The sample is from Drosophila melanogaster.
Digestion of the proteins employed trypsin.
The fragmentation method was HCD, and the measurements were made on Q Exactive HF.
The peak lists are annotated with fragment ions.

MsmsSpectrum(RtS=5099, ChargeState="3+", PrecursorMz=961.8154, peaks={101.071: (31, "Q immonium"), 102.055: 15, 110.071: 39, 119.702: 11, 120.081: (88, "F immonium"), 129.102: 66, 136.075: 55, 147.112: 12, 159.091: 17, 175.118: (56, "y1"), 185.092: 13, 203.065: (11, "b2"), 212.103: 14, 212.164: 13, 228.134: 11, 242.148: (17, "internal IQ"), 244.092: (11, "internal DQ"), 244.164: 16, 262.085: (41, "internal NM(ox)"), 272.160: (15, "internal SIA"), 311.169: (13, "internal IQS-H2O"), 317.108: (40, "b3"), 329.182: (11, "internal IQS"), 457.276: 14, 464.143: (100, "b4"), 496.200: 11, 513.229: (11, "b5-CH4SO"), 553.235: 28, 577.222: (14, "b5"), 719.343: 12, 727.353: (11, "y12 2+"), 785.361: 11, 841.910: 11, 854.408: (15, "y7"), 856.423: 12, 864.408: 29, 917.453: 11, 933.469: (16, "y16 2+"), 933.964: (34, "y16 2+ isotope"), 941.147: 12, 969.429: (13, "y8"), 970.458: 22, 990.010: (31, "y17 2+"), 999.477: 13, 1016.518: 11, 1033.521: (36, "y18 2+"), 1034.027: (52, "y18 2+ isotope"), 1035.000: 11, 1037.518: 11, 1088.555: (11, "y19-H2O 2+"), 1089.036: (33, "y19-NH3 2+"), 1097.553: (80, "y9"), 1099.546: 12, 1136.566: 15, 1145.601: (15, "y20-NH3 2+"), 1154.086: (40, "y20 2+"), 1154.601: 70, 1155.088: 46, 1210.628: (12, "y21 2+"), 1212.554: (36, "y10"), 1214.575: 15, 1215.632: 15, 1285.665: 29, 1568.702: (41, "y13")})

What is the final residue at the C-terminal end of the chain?
Arginine, symbol R.

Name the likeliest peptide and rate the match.
1) SDNM(ox)IIQSIALLDQLDKDVNTFSMR | 99%